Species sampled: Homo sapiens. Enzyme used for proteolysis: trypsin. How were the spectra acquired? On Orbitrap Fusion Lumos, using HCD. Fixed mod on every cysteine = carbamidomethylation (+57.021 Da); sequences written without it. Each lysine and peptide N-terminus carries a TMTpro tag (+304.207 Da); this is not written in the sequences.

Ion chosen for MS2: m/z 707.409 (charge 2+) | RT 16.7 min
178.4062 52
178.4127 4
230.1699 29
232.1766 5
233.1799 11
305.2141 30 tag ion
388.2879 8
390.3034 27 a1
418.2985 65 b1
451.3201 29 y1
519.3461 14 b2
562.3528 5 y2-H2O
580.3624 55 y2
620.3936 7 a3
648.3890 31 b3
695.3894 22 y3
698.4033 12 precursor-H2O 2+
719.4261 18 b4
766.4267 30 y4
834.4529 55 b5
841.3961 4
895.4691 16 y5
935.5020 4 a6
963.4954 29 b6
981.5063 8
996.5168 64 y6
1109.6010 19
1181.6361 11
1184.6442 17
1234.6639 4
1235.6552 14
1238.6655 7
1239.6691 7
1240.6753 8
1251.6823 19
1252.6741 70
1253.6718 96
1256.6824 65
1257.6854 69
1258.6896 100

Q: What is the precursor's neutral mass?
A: 1412.803 Da, the result of (m/z minus 1.00728) times 2.

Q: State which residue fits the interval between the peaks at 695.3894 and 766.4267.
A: Between the peaks lies a gap of 71.0373, matching alanine (A), for which the residue mass is 71.0371.

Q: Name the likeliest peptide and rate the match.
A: {"ITEADEK": "confident"}